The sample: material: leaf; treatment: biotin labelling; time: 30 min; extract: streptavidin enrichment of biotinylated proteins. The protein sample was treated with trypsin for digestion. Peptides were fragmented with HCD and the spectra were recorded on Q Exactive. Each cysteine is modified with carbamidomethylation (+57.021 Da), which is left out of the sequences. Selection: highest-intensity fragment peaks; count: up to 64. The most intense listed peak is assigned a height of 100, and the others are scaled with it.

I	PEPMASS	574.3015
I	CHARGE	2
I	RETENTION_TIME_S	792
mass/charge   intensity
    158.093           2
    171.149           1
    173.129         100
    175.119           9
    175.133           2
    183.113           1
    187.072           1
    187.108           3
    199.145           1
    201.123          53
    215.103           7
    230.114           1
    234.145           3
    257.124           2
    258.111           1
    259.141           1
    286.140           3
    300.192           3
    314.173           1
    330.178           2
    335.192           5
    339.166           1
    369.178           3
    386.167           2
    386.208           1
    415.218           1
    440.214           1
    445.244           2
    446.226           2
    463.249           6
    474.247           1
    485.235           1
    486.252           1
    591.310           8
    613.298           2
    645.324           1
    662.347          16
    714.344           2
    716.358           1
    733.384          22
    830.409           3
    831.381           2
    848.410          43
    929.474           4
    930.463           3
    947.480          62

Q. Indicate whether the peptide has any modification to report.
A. Nope.

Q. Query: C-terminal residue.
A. Lysine [K].

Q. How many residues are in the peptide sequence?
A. Residue count: 11.

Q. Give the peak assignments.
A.
* 234.145 = y2
* 335.192 = y3
* 463.249 = y4
* 591.310 = y5
* 662.347 = y6
* 733.384 = y7
* 848.410 = y8
* 947.480 = y9
* 474.247 = y9^2+
* 201.123 = b2
* 300.192 = b3
* 415.218 = b4
* 486.252 = b5
* 445.244 = y4-18
* 446.226 = y4-17
* 645.324 = y6-17
* 716.358 = y7-17
* 831.381 = y8-17
* 929.474 = y9-18
* 183.113 = b2-18
* 173.129 = a2
* 171.149 = internal VV-28
* 187.072 = internal DA
* 187.108 = internal VD-28
* 199.145 = internal VV
* 215.103 = internal VD
* 230.114 = internal QT
* 257.124 = internal QQ
* 258.111 = internal DAA
* 286.140 = internal VDA
* 314.173 = internal VVD
* 386.167 = internal DAAQ

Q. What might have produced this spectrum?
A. TVVDAAQQTSK
Chance of being right: 99%
Lower-ranked matches: -

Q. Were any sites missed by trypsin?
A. None present.

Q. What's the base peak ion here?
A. The ion observed at m/z 173.129 is a2. It represents the first 2 residues (TV), charge 1+, minus CO.

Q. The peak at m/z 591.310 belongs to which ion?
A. The identity of the m/z 591.310 peak is y5: the last 5 residues (QQTSK), charge 1+.